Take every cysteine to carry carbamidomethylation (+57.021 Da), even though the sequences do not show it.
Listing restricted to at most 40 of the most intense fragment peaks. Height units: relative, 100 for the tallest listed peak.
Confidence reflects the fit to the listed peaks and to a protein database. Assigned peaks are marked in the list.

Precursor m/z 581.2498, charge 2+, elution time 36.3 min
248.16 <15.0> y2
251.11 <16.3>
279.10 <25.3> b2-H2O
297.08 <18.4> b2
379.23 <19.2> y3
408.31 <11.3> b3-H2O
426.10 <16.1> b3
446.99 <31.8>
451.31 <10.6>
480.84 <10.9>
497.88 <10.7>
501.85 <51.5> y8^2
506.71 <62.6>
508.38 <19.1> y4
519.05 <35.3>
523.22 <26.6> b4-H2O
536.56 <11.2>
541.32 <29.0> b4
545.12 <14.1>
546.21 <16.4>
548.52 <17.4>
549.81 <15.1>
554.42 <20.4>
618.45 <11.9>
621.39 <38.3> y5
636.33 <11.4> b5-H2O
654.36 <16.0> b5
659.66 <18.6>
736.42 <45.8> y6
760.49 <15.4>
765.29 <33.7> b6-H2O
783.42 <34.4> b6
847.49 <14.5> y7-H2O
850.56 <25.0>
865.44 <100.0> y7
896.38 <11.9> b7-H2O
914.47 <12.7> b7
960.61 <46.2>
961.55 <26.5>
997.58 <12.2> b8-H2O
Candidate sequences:
- [Formyl]-MHEDIEMTK - 90%
Mods: formylation on the N-terminus
Formula: C47H76N12O18S2
Calculated monoisotopic mass: 1160.4842 Da
Precursor mass error: +0.7 ppm
Explained intensity: 57%
Bonds covered: 7 of 8
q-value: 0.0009
Precursor neutral mass: 1160.485 Da

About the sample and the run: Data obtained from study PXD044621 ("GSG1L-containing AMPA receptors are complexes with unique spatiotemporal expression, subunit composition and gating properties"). This sample is of Rattus norvegicus origin. Conditions of this sample: material: brain membranes; extract: affinity purified protein complexes, in-gel tryptic digest. Proteins were cut into peptides with trypsin. The experiment used LTQ Orbitrap Elite as its mass spectrometer. Fragment masses are of low resolution, good to about 0.5 m/z.